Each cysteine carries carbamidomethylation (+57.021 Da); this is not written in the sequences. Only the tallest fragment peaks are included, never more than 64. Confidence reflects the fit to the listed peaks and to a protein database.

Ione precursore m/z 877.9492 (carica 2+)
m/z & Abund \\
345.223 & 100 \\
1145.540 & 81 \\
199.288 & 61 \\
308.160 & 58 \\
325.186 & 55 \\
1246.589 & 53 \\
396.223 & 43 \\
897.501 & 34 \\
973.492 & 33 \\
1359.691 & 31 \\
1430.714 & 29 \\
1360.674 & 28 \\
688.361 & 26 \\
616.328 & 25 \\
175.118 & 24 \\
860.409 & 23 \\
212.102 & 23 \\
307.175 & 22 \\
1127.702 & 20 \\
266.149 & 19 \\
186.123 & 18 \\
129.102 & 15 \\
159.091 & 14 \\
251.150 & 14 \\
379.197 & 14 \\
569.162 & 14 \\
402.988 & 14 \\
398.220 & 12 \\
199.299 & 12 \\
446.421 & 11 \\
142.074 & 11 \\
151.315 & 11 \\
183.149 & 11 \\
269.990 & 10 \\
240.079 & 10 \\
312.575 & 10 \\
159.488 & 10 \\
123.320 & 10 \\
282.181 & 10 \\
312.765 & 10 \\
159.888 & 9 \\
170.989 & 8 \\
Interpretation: NPIALTGDLGDEVDGLR (0.99)
Mods: none
Chemical formula: C74H123N21O28
Bonds covered: 10 of 16
From protein: CLASP_N domain-containing protein (A0A3Q0KPP7)
Precursor neutral mass: 1753.884 Da
Order not shown by the fragments: N1-P2, G7-D8, G10-D11, E12-D14, G15-L16
Peaks accounted for:
175.12	y1
212.10	b2
282.18	int PIA
307.18	b3-H2O
308.16	b3-NH3
325.19	b3
345.22	y3
379.20	b4-NH3
396.22	b4
688.36	y6
860.41	y8
973.49	y9
1145.54	y11
1246.59	y12
1430.71	y14

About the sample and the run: Biological source: Schistosoma mansoni. Recorded for this sample: material: esophageal fragment of adult worm; time: adult, 45 days after mouse infection. The digestion used trypsin. Spectra were acquired on Q Exactive HF.